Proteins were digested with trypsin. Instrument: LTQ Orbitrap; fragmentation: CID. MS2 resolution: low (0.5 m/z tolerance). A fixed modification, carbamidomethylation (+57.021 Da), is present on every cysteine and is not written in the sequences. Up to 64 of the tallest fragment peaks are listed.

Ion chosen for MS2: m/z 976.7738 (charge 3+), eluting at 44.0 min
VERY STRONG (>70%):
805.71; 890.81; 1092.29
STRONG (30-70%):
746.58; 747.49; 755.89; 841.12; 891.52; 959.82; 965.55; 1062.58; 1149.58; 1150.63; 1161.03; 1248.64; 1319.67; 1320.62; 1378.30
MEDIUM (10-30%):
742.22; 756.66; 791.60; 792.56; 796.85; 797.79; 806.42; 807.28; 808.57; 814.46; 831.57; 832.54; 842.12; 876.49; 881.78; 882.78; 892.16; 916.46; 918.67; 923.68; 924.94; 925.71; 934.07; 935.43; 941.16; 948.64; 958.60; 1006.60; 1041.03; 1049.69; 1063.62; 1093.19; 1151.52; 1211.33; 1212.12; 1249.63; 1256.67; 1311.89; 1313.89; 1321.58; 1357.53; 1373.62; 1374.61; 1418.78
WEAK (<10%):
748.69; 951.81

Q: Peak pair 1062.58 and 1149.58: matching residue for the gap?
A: The gap amounts to 87.00; the matching residue is serine (S) at residue mass 87.03.

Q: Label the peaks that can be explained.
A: b12++ = 755.89; b13++ = 805.71; y7-NH3 = 814.46; y7 = 831.57; y7 isotope = 832.54; b14++ = 841.12; b15++ = 890.81; b16++ = 934.07; b19++ = 1049.69; y10 = 1062.58; y10 isotope = 1063.62; y20++ = 1092.29; y11 = 1149.58; y21++ = 1161.03; y22++ = 1211.33; y12 = 1248.64; y12 isotope = 1249.63; b23++ = 1256.67; y13 = 1319.67; b11 = 1373.62; b11 isotope = 1374.61; y14 = 1418.78

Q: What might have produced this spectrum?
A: CFAETHPECLQHVAVSSGSGQNDLER 0.99

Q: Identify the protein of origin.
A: GMP reductase 1 (Gmpr, Q9DCZ1), residues 87 to 112.

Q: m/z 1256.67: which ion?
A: m/z 1256.67: b23++, the first 23 residues (CFAETHPECLQHVAVSSGSGQND), charge 2+.

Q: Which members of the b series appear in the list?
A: b11, b12, b13, b14, b15, b16, b19 and b23.